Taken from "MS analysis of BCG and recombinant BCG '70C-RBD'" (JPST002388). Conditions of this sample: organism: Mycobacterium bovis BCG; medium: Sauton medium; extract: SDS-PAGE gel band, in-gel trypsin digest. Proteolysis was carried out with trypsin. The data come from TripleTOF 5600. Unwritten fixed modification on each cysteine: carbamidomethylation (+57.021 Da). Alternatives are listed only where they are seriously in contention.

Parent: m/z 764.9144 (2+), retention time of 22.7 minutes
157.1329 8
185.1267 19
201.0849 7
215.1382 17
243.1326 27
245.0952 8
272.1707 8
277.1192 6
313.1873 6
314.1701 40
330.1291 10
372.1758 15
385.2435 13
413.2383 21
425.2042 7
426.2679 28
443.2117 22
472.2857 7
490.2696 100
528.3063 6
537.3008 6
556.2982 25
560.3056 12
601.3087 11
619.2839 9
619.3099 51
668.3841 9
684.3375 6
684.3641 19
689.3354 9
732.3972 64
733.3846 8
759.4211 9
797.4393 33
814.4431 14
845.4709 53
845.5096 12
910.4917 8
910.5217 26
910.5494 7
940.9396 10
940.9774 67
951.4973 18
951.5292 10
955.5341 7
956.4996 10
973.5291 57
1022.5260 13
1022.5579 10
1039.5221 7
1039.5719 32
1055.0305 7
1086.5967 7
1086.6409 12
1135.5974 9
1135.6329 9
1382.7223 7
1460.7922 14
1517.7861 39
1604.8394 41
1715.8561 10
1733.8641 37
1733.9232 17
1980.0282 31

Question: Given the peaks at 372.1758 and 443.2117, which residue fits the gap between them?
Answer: The gap is 71.0359, which matches alanine (A), residue mass 71.0371.

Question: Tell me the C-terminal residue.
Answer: That is lysine (K).

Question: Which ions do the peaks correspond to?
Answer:
490.2696 y4
732.3972 y6
973.5291 y8
845.4709 y7
619.3099 y5
314.1701 int(EAL)
797.4393 b7
1039.5719 b9
426.2679 y4-CH4SO
243.1326 b2
910.5217 b8
556.2982 b5
443.2117 b4
185.1267 int(AL)
684.3641 b6
215.1382 a2
372.1758 b3
1022.5260 b9-NH3
1086.6409 y9
601.3087 y5-H2O
956.4996 y8-NH3
330.1291 int(EEA)
157.1329 int(AL-CO)
245.0952 int(PM[Oxidation])
425.2042 b4-H2O
955.5341 y8-H2O
201.0849 int(EA)
1382.7223 b12
313.1873 int(ALQ)
528.3063 a5

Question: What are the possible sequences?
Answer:
1. LEEALQILEPM[Oxidation]VK, high

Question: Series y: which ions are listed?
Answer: y4, y5, y6, y7, y8 and y9.

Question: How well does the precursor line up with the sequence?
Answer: Theoretical m/z 764.9182; mass error -5.0 ppm.

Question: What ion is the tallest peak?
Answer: m/z 490.2696 represents y4, namely the last 4 residues (PMVK), charge 1+.